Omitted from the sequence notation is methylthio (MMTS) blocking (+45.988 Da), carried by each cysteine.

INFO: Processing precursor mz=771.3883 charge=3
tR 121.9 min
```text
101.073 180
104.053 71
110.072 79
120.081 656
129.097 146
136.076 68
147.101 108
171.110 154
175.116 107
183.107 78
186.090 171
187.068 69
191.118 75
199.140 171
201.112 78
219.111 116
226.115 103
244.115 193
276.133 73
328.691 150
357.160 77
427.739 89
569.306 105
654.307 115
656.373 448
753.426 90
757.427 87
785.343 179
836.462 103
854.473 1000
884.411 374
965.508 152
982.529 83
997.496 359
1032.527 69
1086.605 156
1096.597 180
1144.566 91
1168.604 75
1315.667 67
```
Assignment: GAGMHTVMVLFADQPTPSSPIR
Assignment confidence: firm
Monoisotopic mass: 2311.1453 Da; Precursor mass error: -1.0 ppm; Cleavages seen: 11 of 21; Residues whose order the peaks leave open: G1-G3, M4-V7, A12-D13, P17-I21
Identified fragments: 104.053: M immonium, 110.072: H immonium, 120.081: F immonium, 175.116: y1, 186.090: b3, 191.118: internal FA-CO, 219.111: internal FA, 328.691: y6++, 427.739: y8++, 654.307: b7, 656.373: y6, 757.427: y7, 785.343: b8, 836.462: y8-H2O, 854.473: y8, 884.411: b9, 965.508: y9-NH3, 982.529: y9, 997.496: b10, 1144.566: b11, 1168.604: y11, 1315.667: y12

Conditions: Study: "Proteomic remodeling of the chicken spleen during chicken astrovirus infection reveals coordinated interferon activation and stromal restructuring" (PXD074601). Sample from Gallus gallus. Experimental condition: strain: specific-pathogen-free White Leghorn; material: spleen; time: 4 days post-infection. The digest was prepared with trypsin. Instrument used: Q Exactive.